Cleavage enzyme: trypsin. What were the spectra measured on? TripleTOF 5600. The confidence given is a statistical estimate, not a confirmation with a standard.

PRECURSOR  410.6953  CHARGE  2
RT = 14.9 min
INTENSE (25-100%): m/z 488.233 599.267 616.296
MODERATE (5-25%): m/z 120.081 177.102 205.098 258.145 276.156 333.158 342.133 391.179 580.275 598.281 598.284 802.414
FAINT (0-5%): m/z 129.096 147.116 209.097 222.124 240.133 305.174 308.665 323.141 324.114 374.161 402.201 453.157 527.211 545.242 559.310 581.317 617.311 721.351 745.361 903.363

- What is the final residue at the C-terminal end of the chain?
  Lysine, K.

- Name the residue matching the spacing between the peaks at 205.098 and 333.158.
  The spacing of 128.060 matches glutamine (Q), whose residue mass is 128.059.

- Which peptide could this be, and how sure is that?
  GFQPDEK (0.99)

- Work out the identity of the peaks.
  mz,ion
276.156,y2
391.179,y3
488.233,y4
616.296,y5
205.098,b2
333.158,b3
545.242,b5
258.145,y2-H2O
374.161,y3-NH3
598.284,y5-H2O
599.267,y5-NH3
745.361,y6-H2O
177.102,a2
342.133,internal-PDE
120.081,imm(F)

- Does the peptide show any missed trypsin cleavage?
  No, none.

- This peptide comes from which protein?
  Ileal sodium/bile acid cotransporter (Slc10a2, P70172), residues 342 to 348.